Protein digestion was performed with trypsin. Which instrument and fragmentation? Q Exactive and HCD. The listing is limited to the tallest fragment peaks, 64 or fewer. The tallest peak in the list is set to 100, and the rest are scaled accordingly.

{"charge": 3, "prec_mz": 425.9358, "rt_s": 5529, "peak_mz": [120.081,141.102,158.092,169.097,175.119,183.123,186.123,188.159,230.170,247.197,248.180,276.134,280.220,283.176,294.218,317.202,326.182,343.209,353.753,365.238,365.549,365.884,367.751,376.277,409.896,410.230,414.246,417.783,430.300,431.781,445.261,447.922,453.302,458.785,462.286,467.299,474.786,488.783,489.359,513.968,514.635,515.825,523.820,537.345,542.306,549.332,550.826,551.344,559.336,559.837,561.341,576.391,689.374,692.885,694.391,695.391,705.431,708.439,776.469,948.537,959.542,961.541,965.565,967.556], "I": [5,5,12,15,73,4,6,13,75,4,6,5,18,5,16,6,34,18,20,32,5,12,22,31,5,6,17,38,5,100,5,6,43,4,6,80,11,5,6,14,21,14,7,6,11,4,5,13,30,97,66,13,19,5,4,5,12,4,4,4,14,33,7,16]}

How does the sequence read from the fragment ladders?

The uncharged mass of the precursor at m/z 425.9358 (3+) is 1274.786 Da.

The y ladder begins at 19.018 (water plus a proton) and is read from the C-terminus:
y1 175.119: +156.101 = R
y3 343.209: +168.090 = a gap, perhaps A + P
y4 414.246: +71.037 = A
y5 542.306: +128.060 = Q
y6 689.374: +147.068 = F
Mass difference, last y ion to MH+: 586.42 = K(+229.16) with the terminal +229.16

Together the steps give (+229.16)-K(+229.16)FQA[168.090 Da]R, with each open stretch written as its mass.

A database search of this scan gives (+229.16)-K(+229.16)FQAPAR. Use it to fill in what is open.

168.090 = PA (calculated 168.090)
Its calculated mass is 1274.786 Da, and the precursor gives 1274.786.

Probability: 99%
Fragment matches: y1 = 175.12; y3 = 343.21; y4 = 414.25; y5 = 542.31; y6 = 689.37; b1^2+ = 294.22; b2^2+ = 367.75; b3^2+ = 431.78; b4^2+ = 467.30; b5^2+ = 515.83; b6^2+ = 551.34; y1-17 = 158.09; y3-17 = 326.18; b4-17^2+ = 458.79; imm. F = 120.08; intact tag = 230.17